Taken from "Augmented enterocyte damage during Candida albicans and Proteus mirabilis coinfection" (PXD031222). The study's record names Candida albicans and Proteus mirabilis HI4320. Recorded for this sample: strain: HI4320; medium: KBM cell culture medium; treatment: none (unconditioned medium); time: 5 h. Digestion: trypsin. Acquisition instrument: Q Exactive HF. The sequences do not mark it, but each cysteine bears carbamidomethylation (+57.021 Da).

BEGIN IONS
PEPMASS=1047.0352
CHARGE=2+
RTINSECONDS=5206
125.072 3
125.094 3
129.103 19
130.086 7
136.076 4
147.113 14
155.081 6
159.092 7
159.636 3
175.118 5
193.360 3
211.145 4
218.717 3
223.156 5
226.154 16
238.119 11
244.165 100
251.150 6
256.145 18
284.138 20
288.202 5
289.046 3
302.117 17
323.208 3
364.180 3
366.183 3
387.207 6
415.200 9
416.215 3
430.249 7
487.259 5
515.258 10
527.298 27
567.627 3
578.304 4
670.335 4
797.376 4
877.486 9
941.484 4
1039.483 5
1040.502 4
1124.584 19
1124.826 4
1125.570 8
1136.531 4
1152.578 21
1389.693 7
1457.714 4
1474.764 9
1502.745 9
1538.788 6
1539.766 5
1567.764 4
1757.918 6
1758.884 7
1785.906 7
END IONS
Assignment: RAESAPANAGGGLPGM(+15.99)LPWPK
Certainty: 90%
Competing matches: none
PTMs: oxidation on M16 | Elemental formula: C92H145N27O27S | Cleavages seen: 7 of 20 | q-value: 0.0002 | Protein: Acetyltransferase component of pyruvate dehydrogenase complex (aceF, B4F0Y7) | Residues: 362-382 | Organism: Proteus mirabilis | Neutral mass: 2092.056 Da
Fragment assignments: 129.103 -> y1-H2O, 130.086 -> y1-NH3, 147.113 -> y1, 155.081 -> internal PG, 159.092 -> imm(W), 211.145 -> internal LP, 226.154 -> y2-H2O, 244.165 -> y2, 256.145 -> internal PW-CO, 284.138 -> internal PW, 302.117 -> internal PGM(+15.99), 415.200 -> internal LPGM(+15.99), 430.249 -> y3, 487.259 -> a5, 515.258 -> b5, 527.298 -> y4, 941.484 -> y8, 1039.483 -> b12, 1124.584 -> a13, 1152.578 -> b13, 1389.693 -> b16-CH4SO, 1785.906 -> b19-CH4SO